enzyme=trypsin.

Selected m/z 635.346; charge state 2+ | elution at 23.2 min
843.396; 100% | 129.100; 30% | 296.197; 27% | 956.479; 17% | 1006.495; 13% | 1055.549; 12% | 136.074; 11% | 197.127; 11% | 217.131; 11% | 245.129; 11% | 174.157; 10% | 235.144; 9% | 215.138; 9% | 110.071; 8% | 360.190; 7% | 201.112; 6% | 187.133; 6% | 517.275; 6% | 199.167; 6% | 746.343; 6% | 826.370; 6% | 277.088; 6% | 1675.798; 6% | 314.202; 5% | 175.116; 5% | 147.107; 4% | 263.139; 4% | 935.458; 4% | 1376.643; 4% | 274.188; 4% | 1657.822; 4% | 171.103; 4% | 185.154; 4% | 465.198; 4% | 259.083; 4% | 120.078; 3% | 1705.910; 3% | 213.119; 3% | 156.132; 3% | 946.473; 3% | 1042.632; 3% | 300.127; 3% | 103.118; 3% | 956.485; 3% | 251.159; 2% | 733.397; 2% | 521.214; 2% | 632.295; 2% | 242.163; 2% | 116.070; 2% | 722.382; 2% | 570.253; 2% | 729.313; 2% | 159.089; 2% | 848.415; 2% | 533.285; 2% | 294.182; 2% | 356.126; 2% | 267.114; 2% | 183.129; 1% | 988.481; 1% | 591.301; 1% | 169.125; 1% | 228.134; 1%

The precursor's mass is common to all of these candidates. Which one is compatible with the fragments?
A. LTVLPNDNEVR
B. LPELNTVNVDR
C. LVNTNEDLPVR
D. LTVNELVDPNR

Pick A, LTVLPNDNEVR.

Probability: 99%
Fragment annotation:
| m/z | ion |
|---|---|
| 175.116 | y1 |
| 197.127 | b2-H2O |
| 215.138 | b2 |
| 274.188 | y2 |
| 296.197 | b3-H2O |
| 314.202 | b3 |
| 517.275 | y4 |
| 632.295 | y5 |
| 729.313 | y6-NH3 |
| 746.343 | y6 |
| 826.370 | y7-NH3 |
| 843.396 | y7 |
| 956.479 | y8 |
| 1055.549 | y9 |